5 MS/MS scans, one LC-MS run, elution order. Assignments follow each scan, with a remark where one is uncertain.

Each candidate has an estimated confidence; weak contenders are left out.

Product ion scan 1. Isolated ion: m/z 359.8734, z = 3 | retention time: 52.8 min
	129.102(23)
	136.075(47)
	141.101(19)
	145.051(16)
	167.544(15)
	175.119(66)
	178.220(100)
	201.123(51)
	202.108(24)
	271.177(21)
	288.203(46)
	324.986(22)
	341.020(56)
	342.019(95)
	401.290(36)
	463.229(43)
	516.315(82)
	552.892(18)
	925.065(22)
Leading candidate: K[+114.0429]YGVDLIR
Est. probability: 95%
Precursor error: +0.5 ppm
Peak labels:
  136.075 imm(Y)
  175.119 y1
  271.177 y2-NH3
  288.203 y2
  401.290 y3
  463.229 b3
  516.315 y4

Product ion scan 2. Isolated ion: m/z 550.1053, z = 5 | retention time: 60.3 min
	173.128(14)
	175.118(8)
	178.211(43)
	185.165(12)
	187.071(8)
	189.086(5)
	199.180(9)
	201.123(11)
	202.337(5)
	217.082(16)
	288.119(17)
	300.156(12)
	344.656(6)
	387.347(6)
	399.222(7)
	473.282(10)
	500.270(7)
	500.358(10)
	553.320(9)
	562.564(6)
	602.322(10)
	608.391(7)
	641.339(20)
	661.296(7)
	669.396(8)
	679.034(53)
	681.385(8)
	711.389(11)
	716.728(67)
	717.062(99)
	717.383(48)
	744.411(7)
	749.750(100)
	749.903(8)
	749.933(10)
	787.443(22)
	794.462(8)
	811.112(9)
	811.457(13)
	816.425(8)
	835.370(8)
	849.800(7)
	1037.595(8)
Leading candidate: VTDAIVLLDREQGGK[+114.0429]DKLQAHGIR
Est. probability: 80%
Next best: VTDAIVLLDREQGGKDK[+114.0429]LQAHGIR (20%)
These differ only in where the modification sits.
Peak labels (top candidate):
  173.128 a2
  175.118 y1
  187.071 internal-DA
  189.086 internal-TD-CO
  201.123 b2
  217.082 internal-TD
  288.119 internal-TDA
  300.156 internal-DAI
  399.222 internal-DAIV
  500.270 b5
  553.320 y5
  641.339 y16³⁺
  679.034 y17³⁺
  681.385 y6
  716.728 y18³⁺
  717.062 y18³⁺ 13C
  749.750 y19³⁺
  787.443 y20³⁺
  794.462 y7
  811.112 y21³⁺
  1037.595 y9

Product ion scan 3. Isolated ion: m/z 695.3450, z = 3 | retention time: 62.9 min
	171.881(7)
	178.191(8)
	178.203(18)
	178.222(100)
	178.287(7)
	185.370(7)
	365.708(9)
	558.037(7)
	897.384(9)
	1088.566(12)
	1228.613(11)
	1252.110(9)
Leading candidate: DHASIQMNVAEVDK[+114.0429]VTGR
Est. probability: 60%
Peak labels:
  897.384 b8
  1088.566 y9

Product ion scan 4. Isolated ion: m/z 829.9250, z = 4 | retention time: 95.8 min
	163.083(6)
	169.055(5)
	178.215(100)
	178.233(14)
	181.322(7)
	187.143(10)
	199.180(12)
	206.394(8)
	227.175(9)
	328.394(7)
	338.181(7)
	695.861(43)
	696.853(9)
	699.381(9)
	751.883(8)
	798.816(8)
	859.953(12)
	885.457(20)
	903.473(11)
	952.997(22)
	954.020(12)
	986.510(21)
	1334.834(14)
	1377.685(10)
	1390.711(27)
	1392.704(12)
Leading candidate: LIVDEAINEDNSVVSLSQPK[+114.0429]MDELQLFR
Est. probability: 60%
Peak labels:
  199.180 a2
  227.175 b2
  695.861 y10²⁺
  859.953 y13²⁺
  903.473 y14²⁺
  952.997 y15²⁺
  1377.685 b24²⁺
  1390.711 y10

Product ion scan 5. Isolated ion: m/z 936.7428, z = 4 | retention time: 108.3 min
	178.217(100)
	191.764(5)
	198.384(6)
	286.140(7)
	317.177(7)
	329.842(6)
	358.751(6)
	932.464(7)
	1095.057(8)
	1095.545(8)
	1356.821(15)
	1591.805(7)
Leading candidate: ELKEGFVEYTEQVVKLM[+15.9949]VPLLK[+114.0429]FYFHDGVR
Est. probability: 15%
Next best: ELKEGFVEYTEQVVK[+114.0429]LM[+15.9949]VPLLKFYFHDGVR (10%)
These differ only in where the modification sits.
Peak labels (top candidate):
  932.464 b8
  1095.545 b9

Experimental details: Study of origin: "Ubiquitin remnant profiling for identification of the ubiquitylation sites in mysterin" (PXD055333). Organism of origin: Homo sapiens. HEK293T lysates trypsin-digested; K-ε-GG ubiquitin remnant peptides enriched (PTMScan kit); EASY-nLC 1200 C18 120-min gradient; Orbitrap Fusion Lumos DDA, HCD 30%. Recorded for this sample: strain: HEK293T; material: cells; extract: K-ε-GG ubiquitin remnant peptide enrichment. Digestion was done with trypsin. The instrument in this experiment was Orbitrap Fusion Lumos; ions were fragmented by HCD.